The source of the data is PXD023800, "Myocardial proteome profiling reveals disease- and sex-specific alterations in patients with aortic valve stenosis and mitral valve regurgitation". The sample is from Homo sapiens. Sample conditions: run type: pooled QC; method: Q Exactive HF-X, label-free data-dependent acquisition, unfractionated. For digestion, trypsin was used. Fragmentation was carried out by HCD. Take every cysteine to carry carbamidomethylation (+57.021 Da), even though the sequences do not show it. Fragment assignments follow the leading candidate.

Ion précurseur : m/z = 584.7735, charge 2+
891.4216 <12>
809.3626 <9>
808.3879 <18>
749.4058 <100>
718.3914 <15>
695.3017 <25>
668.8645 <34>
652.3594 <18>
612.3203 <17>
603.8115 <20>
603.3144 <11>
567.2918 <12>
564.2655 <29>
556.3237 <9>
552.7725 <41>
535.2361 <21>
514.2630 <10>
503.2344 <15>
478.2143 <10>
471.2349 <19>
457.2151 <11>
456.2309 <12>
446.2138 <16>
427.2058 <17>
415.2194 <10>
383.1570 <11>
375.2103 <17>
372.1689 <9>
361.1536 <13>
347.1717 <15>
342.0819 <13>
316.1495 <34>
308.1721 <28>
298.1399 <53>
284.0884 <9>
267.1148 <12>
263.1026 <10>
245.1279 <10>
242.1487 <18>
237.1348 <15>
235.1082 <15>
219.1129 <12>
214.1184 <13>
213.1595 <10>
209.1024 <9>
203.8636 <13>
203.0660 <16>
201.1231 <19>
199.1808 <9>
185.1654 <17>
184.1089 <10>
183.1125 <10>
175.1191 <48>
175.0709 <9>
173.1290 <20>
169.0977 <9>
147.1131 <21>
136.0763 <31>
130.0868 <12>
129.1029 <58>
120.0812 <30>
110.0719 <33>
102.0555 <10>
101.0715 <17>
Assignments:
175.1191: y1
427.2058: y3
564.2655: y4
695.3017: y5
808.3879: y6
478.2143: y7 2+
535.2361: y8 2+
214.1184: b2
361.1536: b3
891.4216: y7-CH4SO
446.2138: y7-CH4SO 2+
503.2344: y8-CH4SO 2+
456.2309: b4-H2O
457.2151: b4-NH3
552.7725: precursor-CH4SO 2+
110.0719: H immonium
Ranking:
  VNM[+15.9949]LMHHDR - confident
Chemical formula: C47H77N17O14S2
Matched intensity: 27%
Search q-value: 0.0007
Termini: one end was not made by the enzyme
Residues the ladder does not order: H7-D8